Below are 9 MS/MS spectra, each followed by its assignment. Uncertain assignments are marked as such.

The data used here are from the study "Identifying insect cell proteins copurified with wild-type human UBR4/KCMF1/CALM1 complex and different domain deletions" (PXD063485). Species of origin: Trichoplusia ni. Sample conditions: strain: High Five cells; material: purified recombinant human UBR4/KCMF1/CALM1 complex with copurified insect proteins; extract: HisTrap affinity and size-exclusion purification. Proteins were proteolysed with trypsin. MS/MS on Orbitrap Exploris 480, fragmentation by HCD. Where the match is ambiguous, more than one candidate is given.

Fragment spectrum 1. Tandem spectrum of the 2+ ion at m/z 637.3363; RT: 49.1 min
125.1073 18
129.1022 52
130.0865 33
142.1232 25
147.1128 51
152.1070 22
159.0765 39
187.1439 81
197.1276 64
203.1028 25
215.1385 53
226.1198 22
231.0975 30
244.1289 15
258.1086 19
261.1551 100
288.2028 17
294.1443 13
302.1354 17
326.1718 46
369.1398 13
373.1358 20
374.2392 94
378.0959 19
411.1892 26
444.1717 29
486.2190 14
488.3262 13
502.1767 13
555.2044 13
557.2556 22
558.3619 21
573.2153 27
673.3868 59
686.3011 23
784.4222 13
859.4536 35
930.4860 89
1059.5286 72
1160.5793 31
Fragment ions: y2 at 261.1551, y3 at 374.2392, y8 at 930.4860, a2 at 187.1439, y9 at 1059.5286, b2-H2O at 197.1276, y6 at 673.3868, b2 at 215.1385, y1-H2O at 129.1022, y1 at 147.1128, b3-H2O at 326.1718, y7 at 859.4536, y1-NH3 at 130.0865, y10 at 1160.5793, int(TE) at 231.0975, int(AE[+57.0215]DA) at 444.1717, int(TE-CO) at 203.1028, y5 at 558.3619, int(AE[+57.0215]D) at 373.1358, int(AE[+57.0215]) at 258.1086, int(TEA) at 302.1354, y2-NH3 at 244.1289, int(E[+57.0215]DAI) at 486.2190, int(EAE[+57.0215]D) at 502.1767
Top hit: LTEAE[+57.0215]DAIINK (prob. 75%); or another sequence or form (prob. 25%)
Observed mass: 1272.658 Da

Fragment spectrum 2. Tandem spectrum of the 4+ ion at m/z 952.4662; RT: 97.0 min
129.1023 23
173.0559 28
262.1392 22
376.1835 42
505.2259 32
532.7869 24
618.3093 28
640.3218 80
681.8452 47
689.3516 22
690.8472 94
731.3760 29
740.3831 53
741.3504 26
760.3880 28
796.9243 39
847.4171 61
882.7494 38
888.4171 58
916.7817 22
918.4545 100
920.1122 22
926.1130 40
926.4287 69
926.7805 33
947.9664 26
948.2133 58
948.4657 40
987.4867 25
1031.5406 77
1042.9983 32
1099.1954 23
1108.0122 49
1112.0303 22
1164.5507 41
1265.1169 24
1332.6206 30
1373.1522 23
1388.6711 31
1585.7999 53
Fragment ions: y9 at 918.4545, b12++ at 690.8472, b11++ at 640.3218, y10 at 1031.5406, y8 at 847.4171, b23+++ at 888.4171, precursor-NH3++++ at 948.2133, y15 at 1585.7999, b13++ at 740.3831, y20++ at 1108.0122, b12-H2O++ at 681.8452, y3 at 376.1835, y21++ at 1164.5507, b24+++ at 926.1130, precursor-NH3++++ 13C at 948.4657, b14++ at 796.9243, y4 at 505.2259, b18++ at 1042.9983, b24++ at 1388.6711, b13-H2O++ at 731.3760, y5 at 618.3093, b1 at 173.0559, y7 at 760.3880, b19+++ at 741.3504, precursor-H2O++++ at 947.9664, b26+++ at 987.4867, y1-H2O at 129.1023, y6 at 689.3516, y2 at 262.1392
Top hit: [+43.0058]-EIVQRLSGHTDTVLC[+57.0215]TAC[+57.0215]HPTENIIASAALENDK (prob. 45%); or another sequence or form (prob. 55%)
Observed mass: 3805.836 Da

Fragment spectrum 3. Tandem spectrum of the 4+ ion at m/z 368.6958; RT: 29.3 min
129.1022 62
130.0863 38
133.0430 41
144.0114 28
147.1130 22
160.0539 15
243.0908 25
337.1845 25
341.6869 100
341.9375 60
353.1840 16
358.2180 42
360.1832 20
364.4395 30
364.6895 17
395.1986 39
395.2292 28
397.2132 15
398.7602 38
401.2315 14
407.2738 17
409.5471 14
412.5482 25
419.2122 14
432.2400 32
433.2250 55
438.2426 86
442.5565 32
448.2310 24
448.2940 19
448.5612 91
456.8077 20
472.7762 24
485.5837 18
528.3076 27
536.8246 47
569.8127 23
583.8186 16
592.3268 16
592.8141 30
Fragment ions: y1-H2O at 129.1022, y9++ at 536.8246, y9+++ at 358.2180, a1 at 133.0430, b9+++ at 395.1986, y1-NH3 at 130.0863, y7-NH3++ at 398.7602, b11+++ at 442.5565, precursor-NH3++++ at 364.4395, y10+++ at 395.2292, y9-NH3++ at 528.3076, y1 at 147.1130, y8++ at 456.8077, y8-NH3++ at 448.2940, precursor-NH3++++ 13C at 364.6895, y7++ at 407.2738
Top hit: C[+57.0215]QE[-18.0106]C[+57.0215]VRVIRAAK (prob. 90%)
Modifications: carbamidomethylation on C1, dehydration on E3 and carbamidomethylation on C4 | Monoisotopic mass: 1470.7548 Da | Bonds covered: 6 of 11 | Protein: Ankyrin repeat domain-containing protein 17 isoform X1 (LOC113496677, A0A7E5VUF2) | Protein positions: 1609-1620 | Species: Trichoplusia ni | Observed mass: 1470.754 Da

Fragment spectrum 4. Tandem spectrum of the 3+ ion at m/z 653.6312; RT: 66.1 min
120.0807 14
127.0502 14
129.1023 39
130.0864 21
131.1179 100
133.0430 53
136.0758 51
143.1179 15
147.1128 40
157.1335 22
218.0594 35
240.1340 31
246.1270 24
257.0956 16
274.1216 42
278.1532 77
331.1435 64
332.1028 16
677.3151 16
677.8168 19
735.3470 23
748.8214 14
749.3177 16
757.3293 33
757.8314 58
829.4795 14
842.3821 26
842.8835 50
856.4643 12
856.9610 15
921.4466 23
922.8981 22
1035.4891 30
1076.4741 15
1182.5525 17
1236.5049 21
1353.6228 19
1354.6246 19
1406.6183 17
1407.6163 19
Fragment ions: y2 at 278.1532, b3 at 331.1435, y13++ 13C at 757.8314, imm(C(cam)) at 133.0430, y15++ 13C at 842.8835, b2 at 274.1216, y1 at 147.1128, y1-H2O at 129.1023, int(C[+57.0215]G) at 218.0594, y13++ at 757.3293, y9 at 1035.4891, y15++ at 842.3821, a2 at 246.1270, y8 at 921.4466, y6 at 735.3470, y1-NH3 at 130.0864, y12++ 13C at 677.8168, y12 13C at 1354.6246, y12 at 1353.6228, y10 at 1182.5525, int(C[+57.0215]GN) at 332.1028, y13-NH3++ 13C at 749.3177, y12++ at 677.3151, y13-NH3++ at 748.8214, imm(F) at 120.0807
Top hit: LC[+57.0215]GLC[+57.0215]GNFNSVARDDMK as its M+2 isotope (prob. 99%)
Modifications: carbamidomethylation on C2 and carbamidomethylation on C5 | Monoisotopic mass: 1955.8652 Da | Bonds covered: 10 of 16 | Protein: BMP-binding endothelial regulator protein (LOC113504659, A0A7E5WRU1) | Protein positions: 493-509 | Species: Trichoplusia ni | Observed mass: 1957.872 Da (M+2 peak)

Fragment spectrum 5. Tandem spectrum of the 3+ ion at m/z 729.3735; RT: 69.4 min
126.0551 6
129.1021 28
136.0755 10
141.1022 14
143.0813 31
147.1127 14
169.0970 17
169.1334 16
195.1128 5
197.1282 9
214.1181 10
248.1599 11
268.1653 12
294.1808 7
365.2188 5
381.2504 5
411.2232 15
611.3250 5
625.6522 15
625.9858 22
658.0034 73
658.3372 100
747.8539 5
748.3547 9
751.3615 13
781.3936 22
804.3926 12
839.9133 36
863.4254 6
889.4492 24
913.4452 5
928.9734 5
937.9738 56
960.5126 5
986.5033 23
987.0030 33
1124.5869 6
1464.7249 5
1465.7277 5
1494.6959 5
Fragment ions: y18+++ 13C at 658.3372, y18+++ at 658.0034, y17++ at 937.9738, y15++ at 839.9133, y18++ 13C at 987.0030, b2 at 143.0813, y1-H2O at 129.1021, y16++ at 889.4492, y18++ at 986.5033, y3 at 411.2232, y1 at 147.1127, y7 at 751.3615, y14++ at 804.3926, int(PVA) at 268.1653, y2 at 248.1599, imm(Y) at 136.0755, b3 at 214.1181, y13++ 13C at 748.3547, int(PPV) at 294.1808, y13++ at 747.8539, int(PVAI) at 381.2504, int(APPV) at 365.2188, y17-H2O++ at 928.9734, y13 at 1494.6959
Top hit: AAAPPVAILNARC[+57.0215]EPAGDYTK as its M+1 isotope (prob. 99%)
Modifications: carbamidomethylation on C13 | Monoisotopic mass: 2184.0997 Da | Bonds covered: 11 of 20 | Protein: Spectrin beta chain, non-erythrocytic 1 isoform X1 (LOC113507246, A0A7E5WZP3) | Protein positions: 3786-3806 | Species: Trichoplusia ni | Observed mass: 2185.099 Da (M+1 peak)

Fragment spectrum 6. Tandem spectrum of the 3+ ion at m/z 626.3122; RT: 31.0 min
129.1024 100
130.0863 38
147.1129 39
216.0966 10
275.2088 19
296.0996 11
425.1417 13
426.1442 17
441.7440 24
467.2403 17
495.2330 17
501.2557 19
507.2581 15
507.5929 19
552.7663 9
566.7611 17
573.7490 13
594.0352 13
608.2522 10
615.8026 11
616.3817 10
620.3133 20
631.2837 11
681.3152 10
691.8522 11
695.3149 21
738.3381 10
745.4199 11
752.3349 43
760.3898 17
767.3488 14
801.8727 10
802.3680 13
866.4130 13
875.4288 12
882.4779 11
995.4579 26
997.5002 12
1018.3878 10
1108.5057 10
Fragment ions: y1-H2O at 129.1024, b13++ at 752.3349, y1 at 147.1129, y1-NH3 at 130.0863, b9 at 995.4579, y7++ at 441.7440, b12++ at 695.3149, precursor-H2O+++ at 620.3133, y13+++ 13C at 507.5929, y2 at 275.2088, a4 at 467.2403, b4 at 495.2330, b10++ at 566.7611, y13++ at 760.3898, y13+++ at 507.2581, b7 at 767.3488, b14++ 13C at 802.3680, y8 at 997.5002, b11++ at 631.2837, y6 at 745.4199, y7 at 882.4779, y12++ at 691.8522, int(SQ) at 216.0966, b14++ at 801.8727, y5 at 616.3817
Top hit: [-18.0106]-EFVHSQGLDHEQNVKK (prob. 70%); or another sequence or form (prob. 30%)
Observed mass: 1875.915 Da

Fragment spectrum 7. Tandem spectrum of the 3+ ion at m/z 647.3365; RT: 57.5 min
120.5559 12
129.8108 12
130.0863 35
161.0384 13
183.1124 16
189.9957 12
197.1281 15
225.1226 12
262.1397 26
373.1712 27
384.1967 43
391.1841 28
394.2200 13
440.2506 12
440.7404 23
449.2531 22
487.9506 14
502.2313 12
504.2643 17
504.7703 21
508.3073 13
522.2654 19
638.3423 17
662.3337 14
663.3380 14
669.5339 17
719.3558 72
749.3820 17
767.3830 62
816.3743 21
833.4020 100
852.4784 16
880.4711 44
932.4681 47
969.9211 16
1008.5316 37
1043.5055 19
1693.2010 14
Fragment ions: y8 at 833.4020, y7 at 719.3558, b6 at 767.3830, y9 at 932.4681, b7 at 880.4711, b6++ at 384.1967, b8 at 1008.5316, y1-NH3 at 130.0863, y3 at 391.1841, y3-H2O at 373.1712, y2 at 262.1397, b7++ at 440.7404, y8-NH3 at 816.3743, b8++ at 504.7703, y10-NH3 at 1043.5055, y4 at 504.2643, b6-H2O at 749.3820, b5 at 638.3423, a7 at 852.4784, y6 at 662.3337, b3 at 394.2200, int(MEIQ) at 502.2313
Top hit: [+57.0215]-KAHIMEIQVNGGTIEDK (prob. 70%); or another sequence or form (prob. 30%)
Observed mass: 1938.988 Da

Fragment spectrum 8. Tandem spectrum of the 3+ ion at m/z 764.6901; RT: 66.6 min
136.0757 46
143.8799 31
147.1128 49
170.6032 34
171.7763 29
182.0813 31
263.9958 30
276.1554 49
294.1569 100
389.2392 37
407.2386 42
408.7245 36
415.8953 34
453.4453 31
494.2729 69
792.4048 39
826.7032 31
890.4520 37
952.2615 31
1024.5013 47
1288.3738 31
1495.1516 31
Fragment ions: b2 at 294.1569, b4 at 494.2729, y2 at 276.1554, y1 at 147.1128, y8 at 1024.5013, imm(Y) at 136.0757, b3 at 407.2386, b7 at 792.4048, y3 at 389.2392
Top hit: [+43.0058]-LHISPSNM[+15.9949]SNQNTQEYLEK (prob. 40%); or another sequence or form (prob. 60%)
Observed mass: 2291.048 Da

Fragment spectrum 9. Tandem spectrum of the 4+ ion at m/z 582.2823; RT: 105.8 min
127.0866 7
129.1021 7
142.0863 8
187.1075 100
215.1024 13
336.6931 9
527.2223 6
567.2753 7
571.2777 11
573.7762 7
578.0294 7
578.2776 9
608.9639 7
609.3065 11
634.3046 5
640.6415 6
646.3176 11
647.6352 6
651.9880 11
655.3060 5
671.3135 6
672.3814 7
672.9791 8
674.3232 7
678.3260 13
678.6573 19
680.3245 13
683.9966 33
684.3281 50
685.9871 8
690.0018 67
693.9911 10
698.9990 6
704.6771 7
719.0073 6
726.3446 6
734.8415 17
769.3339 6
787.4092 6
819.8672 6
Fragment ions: a2 at 187.1075, b12++ at 734.8415, b2 at 215.1024, b5 at 571.2777, y6++ at 336.6931, precursor-NH3++++ 13C at 578.2776, y6 at 672.3814, precursor-NH3++++ at 578.0294, y18+++ at 704.6771, y1-H2O at 129.1021, y7 at 787.4092, b10++ at 634.3046
Top hit: DVNELLRFIESNADNGRTPK plus a calcium ion in place of two protons (+37.947 Da), site not determined (prob. 40%); or another sequence or form (prob. 60%)
Observed mass: 2325.100 Da